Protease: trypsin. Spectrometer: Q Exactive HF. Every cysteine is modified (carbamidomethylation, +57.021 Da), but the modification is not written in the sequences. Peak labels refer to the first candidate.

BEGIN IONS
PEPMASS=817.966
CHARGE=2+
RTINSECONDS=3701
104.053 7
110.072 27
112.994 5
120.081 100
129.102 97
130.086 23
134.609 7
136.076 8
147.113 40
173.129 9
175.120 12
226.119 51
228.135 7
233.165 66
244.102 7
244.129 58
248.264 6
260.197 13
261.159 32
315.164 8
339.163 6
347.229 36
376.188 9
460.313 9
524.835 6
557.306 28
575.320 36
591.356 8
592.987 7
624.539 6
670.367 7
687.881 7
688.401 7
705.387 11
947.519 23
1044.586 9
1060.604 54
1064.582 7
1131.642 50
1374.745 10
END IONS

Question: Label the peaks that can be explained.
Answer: y1 = 147.113, y2 = 260.197, y3 = 347.229, y4 = 460.313, y5 = 591.356, y6 = 705.387, y8 = 947.519, y9 = 1060.604, y10 = 1131.642, y12 = 1374.745, y12²⁺ = 687.881, b2 = 261.159, b3 = 376.188, b5 = 575.320, b6 = 688.401, b9 = 1044.586, y1-H2O = 129.102, y1-NH3 = 130.086, b5-H2O = 557.306, a2 = 233.165, LN internal = 228.135, DK internal = 244.129, DKA internal = 315.164, immonium M = 104.053, immonium F = 120.081

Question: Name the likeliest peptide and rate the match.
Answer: FLDKALELNMLSLK (almost certain)

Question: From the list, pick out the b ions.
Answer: b2, b3, b5, b6 and b9.

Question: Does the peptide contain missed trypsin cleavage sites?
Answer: 1, located after K4.

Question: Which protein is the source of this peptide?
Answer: Phosphoserine aminotransferase (PSAT1, Q9Y617), residues 320 to 333.

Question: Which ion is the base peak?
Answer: The signal at m/z 120.081 corresponds to immonium F, namely the immonium ion of phenylalanine.